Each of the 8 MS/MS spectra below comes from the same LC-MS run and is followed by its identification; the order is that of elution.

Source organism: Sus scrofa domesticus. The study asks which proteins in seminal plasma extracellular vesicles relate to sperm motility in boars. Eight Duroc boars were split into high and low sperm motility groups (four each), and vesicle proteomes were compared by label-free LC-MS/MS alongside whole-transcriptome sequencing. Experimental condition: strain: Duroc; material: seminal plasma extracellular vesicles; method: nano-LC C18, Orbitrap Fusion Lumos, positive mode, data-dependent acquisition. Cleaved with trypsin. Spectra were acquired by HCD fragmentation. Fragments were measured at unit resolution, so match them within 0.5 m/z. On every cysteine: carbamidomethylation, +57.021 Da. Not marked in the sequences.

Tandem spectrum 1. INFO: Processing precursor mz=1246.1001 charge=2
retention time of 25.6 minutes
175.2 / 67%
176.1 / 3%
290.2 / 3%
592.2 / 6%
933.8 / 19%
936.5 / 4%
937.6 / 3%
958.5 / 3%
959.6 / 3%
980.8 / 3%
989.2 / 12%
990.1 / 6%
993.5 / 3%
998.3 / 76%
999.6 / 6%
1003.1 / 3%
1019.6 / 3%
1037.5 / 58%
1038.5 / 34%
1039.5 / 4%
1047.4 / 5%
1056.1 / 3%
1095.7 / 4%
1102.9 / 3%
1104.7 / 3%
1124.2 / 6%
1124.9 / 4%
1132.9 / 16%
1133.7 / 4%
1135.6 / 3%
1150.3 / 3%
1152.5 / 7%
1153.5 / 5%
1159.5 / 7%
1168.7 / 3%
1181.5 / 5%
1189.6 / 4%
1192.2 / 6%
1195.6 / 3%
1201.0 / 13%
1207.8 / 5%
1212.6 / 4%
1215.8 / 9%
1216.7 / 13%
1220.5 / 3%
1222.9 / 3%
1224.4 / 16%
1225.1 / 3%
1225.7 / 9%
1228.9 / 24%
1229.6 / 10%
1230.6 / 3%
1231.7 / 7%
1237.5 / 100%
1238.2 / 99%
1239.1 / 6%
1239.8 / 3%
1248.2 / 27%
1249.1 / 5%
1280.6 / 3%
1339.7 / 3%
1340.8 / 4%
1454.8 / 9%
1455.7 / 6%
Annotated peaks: 175.2 [y1 +R], 290.2 [y2 +D], 592.2 [y5 +SNT], 936.5 [y9], 1037.5 [y10 +T], 1152.5 [y11 +D], 1280.6 [y12 +K], 933.8 [y17(2+)], 998.3 [y18(2+) +E], 1132.9 [y21(2+) +GPD], 1189.6 [y22(2+) +N], 999.6 [b9], 1339.7 [b12 +VIK], 1454.8 [b13 +D], 1019.6 [y10-H2O], 1135.6 [y11-NH3], 989.2 [y18-H2O(2+)], 1237.5 [prec-H2O(2+)], 937.6 [y9 iso1], 1038.5 [y10 iso1], 1153.5 [y11 iso1], 1455.7 [b13 iso1]
Proposed peptide: INGPDECGRVIKDTSGSISNTDR
How sure: secure, 99%
Elemental formula: C99H167N33O40S; Intensity explained: 56%; Bond coverage: 12 of 22

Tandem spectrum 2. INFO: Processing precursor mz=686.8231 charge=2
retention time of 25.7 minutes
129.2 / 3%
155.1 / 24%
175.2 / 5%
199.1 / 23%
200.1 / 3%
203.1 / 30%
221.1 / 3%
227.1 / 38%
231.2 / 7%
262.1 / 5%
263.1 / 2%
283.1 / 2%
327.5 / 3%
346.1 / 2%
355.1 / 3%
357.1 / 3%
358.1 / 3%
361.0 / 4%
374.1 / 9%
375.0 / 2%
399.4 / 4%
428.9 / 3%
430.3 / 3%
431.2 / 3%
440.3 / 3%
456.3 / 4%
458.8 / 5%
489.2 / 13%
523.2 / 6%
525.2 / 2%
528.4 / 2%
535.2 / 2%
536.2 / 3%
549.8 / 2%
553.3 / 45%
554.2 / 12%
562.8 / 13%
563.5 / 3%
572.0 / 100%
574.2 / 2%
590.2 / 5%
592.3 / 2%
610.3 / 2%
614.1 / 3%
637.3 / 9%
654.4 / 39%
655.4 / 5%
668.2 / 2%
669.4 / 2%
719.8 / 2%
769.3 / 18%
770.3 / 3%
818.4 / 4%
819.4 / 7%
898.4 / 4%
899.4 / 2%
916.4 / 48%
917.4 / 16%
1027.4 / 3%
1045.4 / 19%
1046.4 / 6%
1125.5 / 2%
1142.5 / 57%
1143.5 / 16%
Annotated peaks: 175.2 [y1 +R], 262.1 [y2 +S], 456.3 [y4 +GH], 553.3 [y5 +P], 654.4 [y6 +T], 769.3 [y7 +D], 916.4 [y8 +F], 458.8 [y8(2+)], 1045.4 [y9 +E], 1142.5 [y10 +P], 572.0 [y10(2+)], 231.2 [b2 +VM], 917.4 [b8], 535.2 [y5-H2O], 536.2 [y5-NH3], 898.4 [y8-H2O], 1027.4 [y9-H2O], 1125.5 [y10-NH3], 562.8 [y10-H2O(2+)], 203.1 [a2], 637.3 [y6-NH3 or y11(2+)], 554.2 [y5 iso1], 655.4 [y6 iso1], 770.3 [y7 iso1], 1046.4 [y9 iso1], 1143.5 [y10 iso1]
Proposed peptide: VMPEFDTPGHSR
How sure: secure, 99%
Elemental formula: C59H89N17O19S; Intensity explained: 70%; Bond coverage: 9 of 11

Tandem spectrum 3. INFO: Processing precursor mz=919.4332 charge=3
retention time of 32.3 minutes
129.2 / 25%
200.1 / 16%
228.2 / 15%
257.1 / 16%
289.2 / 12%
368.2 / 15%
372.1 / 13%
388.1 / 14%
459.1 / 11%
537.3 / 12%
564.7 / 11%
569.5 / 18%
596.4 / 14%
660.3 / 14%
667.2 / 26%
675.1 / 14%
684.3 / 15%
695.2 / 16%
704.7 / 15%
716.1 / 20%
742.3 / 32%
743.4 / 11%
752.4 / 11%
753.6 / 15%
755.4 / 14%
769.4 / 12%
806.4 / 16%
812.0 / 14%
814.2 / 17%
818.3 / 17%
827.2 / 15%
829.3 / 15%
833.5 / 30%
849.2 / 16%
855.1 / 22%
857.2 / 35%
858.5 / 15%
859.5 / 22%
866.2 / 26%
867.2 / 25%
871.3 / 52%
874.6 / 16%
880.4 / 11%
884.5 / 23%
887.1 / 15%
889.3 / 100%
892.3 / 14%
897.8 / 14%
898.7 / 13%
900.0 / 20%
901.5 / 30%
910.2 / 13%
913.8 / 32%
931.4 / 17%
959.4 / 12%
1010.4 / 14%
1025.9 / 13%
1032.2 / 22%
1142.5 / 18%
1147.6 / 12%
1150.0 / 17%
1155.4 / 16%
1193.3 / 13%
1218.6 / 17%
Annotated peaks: 1147.6 [y9], 1218.6 [y10 +A], 874.6 [y14(2+)], 1150.0 [y19(2+)], 1193.3 [y20(2+) +S], 372.1 [b4], 459.1 [b5 +S], 695.2 [b7 +HV], 569.5 [b11(2+)], 833.5 [b22(3+)], 769.4 [y6-H2O], 849.2 [b16(2+) or y21(3+)], 913.8 [prec-H2O(3+)]
Proposed peptide: GPGCSHVSVQQLCKASCLCHTEIK
How sure: probable, 90%
Elemental formula: C112H186N36O37S4; Intensity explained: 18%; Bond coverage: 8 of 23

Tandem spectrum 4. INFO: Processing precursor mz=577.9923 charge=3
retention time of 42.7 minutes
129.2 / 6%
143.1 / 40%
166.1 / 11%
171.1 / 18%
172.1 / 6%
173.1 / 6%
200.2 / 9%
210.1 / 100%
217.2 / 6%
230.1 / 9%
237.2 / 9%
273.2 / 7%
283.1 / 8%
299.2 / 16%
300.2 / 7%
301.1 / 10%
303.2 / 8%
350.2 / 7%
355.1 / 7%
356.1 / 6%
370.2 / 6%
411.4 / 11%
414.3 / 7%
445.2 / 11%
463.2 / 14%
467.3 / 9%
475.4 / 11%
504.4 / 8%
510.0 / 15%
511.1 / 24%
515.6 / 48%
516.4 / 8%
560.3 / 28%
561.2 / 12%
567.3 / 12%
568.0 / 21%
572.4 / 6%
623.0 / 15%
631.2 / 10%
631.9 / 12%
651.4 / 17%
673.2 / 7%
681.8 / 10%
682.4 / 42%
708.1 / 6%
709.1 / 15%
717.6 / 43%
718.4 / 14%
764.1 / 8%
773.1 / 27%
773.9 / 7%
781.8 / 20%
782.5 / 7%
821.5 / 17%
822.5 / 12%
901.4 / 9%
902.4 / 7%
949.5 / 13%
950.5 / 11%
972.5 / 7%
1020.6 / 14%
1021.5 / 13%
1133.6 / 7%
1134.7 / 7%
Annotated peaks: 303.2 [y3 +GAR], 651.4 [y6 +GYK], 821.5 [y8 +GL], 411.4 [y8(2+)], 949.5 [y9 +Q], 475.4 [y9(2+)], 1020.6 [y10 +A], 511.1 [y10(2+)], 1133.6 [y11 +L], 567.3 [y11(2+)], 631.9 [y12(2+) +Q], 681.8 [y13(2+) +T], 717.6 [y14(2+) +A], 781.8 [y15(2+) +Q], 171.1 [b2 +GL], 299.2 [b3 +Q], 370.2 [b4 +A], 414.3 [y4-NH3], 515.6 [y15-H2O(3+)], 143.1 [a2]
Proposed peptide: GLQATQLAQGLGYKGAR
How sure: secure, 99%
Elemental formula: C75H126N24O23; Intensity explained: 38%; Bond coverage: 10 of 16

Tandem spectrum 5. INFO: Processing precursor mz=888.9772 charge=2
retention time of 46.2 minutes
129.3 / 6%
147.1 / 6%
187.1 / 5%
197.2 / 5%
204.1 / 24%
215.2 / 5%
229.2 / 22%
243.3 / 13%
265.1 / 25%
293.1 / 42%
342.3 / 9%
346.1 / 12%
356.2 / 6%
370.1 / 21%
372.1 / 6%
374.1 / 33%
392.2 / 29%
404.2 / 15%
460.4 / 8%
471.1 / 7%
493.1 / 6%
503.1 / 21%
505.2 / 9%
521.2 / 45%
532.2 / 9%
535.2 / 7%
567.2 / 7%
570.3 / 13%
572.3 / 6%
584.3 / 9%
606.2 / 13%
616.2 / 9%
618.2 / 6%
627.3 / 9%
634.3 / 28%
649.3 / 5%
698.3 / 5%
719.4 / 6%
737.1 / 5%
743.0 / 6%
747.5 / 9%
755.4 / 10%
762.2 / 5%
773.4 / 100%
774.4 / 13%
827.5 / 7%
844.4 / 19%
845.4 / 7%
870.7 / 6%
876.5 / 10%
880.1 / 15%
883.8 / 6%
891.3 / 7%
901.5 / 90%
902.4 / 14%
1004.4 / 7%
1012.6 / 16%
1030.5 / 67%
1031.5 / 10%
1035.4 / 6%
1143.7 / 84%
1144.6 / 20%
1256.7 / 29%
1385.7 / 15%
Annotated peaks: 147.1 [y1 +K], 204.1 [y2 +G], 404.2 [y4 +SL], 773.4 [y8], 844.4 [y9 +A], 901.5 [y10 +G], 1030.5 [y11 +E], 1143.7 [y12 +L], 572.3 [y12(2+)], 1256.7 [y13 +I], 1385.7 [y14 +E], 743.0 [y15(2+) +V], 293.1 [b2 +EY], 392.2 [b3 +V], 521.2 [b4 +E], 634.3 [b5 +I], 747.5 [b6 +L], 876.5 [b7 +E], 1004.4 [b9 +GA], 187.1 [y2-NH3], 755.4 [y8-H2O], 827.5 [y9-NH3], 1012.6 [y11-H2O], 374.1 [b3-H2O], 503.1 [b4-H2O], 616.2 [b5-H2O], 265.1 [a2], 493.1 [a4], 606.2 [a5], 719.4 [a6], 880.1 [prec-H2O(2+)], 774.4 [y8 iso1], 845.4 [y9 iso1], 902.4 [y10 iso1], 1031.5 [y11 iso1], 1144.6 [y12 iso1]
Proposed peptide: EYVEILEGAPGSKSLGK
How sure: secure, 99%
Elemental formula: C79H129N19O27; Intensity explained: 78%; Bond coverage: 11 of 16

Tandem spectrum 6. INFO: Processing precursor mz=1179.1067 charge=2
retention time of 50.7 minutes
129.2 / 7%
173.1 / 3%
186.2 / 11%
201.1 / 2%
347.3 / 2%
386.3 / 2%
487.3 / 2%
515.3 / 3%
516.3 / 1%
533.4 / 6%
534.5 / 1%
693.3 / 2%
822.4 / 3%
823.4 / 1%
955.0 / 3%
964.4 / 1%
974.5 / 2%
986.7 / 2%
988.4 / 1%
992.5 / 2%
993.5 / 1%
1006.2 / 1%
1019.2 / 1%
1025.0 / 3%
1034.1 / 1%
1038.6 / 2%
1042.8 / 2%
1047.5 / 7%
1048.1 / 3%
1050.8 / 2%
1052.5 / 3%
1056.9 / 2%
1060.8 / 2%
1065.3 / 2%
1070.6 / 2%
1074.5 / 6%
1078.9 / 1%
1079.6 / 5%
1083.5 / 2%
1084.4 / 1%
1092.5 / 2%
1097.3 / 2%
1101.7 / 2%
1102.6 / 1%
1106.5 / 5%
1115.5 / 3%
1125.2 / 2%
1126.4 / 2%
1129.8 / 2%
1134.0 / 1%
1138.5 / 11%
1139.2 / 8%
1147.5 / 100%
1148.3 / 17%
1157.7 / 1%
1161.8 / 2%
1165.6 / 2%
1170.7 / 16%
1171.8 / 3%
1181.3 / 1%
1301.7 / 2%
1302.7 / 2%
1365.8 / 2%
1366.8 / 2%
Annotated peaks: 347.3 [y3 +TVK], 1052.5 [y10], 1165.6 [y11 +L], 986.7 [y18(2+)], 386.3 [b4], 533.4 [b5 +F], 822.4 [b7 +CE], 992.5 [b9 +GL], 1079.6 [b10 +S], 129.2 [y1-H2O], 1147.5 [y11-H2O], 515.3 [b5-H2O], 173.1 [a2], 534.5 [b5 iso1], 823.4 [b7 iso1], 993.5 [b9 iso1], 1148.3 [y11-H2O iso1]
Proposed peptide: SLGKFCEGLSILNRGSSGM[Oxidation]TVK
How sure: secure, 99%
Elemental formula: C99H169N29O33S2; Intensity explained: 54%; Bond coverage: 8 of 21

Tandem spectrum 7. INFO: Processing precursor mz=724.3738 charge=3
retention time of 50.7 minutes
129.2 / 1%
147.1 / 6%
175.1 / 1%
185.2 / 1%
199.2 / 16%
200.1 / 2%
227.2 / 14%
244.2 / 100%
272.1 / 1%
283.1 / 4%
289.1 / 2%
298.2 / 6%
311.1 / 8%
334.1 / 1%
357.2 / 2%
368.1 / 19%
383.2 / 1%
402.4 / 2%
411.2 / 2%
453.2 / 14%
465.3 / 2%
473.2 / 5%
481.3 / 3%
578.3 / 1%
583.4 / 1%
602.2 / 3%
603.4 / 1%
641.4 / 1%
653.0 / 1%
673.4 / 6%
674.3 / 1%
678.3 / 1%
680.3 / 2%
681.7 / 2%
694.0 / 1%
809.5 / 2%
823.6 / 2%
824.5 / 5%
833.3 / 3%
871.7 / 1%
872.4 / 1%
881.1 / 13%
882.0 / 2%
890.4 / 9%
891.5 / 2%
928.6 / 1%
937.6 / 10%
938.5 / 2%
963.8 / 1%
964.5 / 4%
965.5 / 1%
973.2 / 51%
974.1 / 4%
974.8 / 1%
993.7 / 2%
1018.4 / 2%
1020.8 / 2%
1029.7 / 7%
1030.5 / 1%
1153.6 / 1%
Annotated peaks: 473.2 [y4], 602.2 [y5 +E], 673.4 [y6 +A], 833.3 [y7 +C], 890.4 [y8 +G], 1018.4 [y9 +Q], 681.7 [y12(2+) +PSC], 824.5 [y14(2+) +RE], 881.1 [y15(2+) +L], 937.6 [y16(2+) +L], 973.2 [y17(2+) +A], 1029.7 [y18(2+) +L], 227.2 [b2 +LL], 298.2 [b3 +A], 809.5 [b7], 993.7 [b9 +PS], 199.2 [a2], 603.4 [y5 iso1], 674.3 [y6 iso1], 891.5 [y8 iso1]
Proposed peptide: LLALLREPSCQGCAEALNR
How sure: secure, 99%
Elemental formula: C90H155N29O29S2; Intensity explained: 44%; Bond coverage: 13 of 18

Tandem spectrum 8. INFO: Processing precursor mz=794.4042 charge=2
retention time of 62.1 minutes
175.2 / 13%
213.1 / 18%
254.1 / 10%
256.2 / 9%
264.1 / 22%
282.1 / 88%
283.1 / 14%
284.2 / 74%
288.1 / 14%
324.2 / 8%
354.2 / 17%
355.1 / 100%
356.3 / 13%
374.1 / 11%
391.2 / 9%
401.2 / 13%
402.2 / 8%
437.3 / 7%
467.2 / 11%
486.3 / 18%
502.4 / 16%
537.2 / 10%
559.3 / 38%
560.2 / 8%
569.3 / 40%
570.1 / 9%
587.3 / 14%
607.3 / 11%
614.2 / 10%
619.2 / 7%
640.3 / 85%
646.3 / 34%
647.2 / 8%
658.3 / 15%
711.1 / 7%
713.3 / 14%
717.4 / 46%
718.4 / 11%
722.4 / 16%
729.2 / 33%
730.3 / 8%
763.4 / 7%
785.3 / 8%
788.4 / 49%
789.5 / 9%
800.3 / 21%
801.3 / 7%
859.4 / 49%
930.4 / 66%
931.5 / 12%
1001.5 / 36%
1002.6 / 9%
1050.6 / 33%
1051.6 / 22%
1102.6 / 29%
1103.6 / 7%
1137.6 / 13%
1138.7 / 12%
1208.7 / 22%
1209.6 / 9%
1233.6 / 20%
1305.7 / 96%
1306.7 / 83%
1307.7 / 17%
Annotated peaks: 175.2 [y1 +R], 374.1 [y4 +GAA], 502.4 [y6 +GA], 559.3 [y7 +G], 646.3 [y8 +S], 717.4 [y9 +A], 788.4 [y10 +A], 859.4 [y11 +A], 930.4 [y12 +A], 1001.5 [y13 +A], 1102.6 [y14 +T], 1233.6 [y15 +M], 213.1 [b2 +[Acetyl]-AV], 284.2 [b3 +A], 355.1 [b4 +A], 486.3 [b5 +M], 587.3 [b6 +T], 658.3 [b7 +A], 800.3 [b9 +AA], 569.3 [b6-H2O], 640.3 [b7-H2O], 256.2 [a3], 729.2 [b8 or y18-H2O(2+)], 785.3 [prec-H2O(2+)], 356.3 [b4 iso1], 560.2 [y7 iso1], 647.2 [y8 iso1], 718.4 [y9 iso1], 789.5 [y10 iso1], 801.3 [b9 iso1], 931.5 [y12 iso1], 1002.6 [y13 iso1], 1103.6 [y14 iso1]
Proposed peptide: [Acetyl]-AVAAMTAAAAASGGAGAAR
How sure: secure, 99%
Elemental formula: C64H110N22O23S; Intensity explained: 60%; Bond coverage: 14 of 18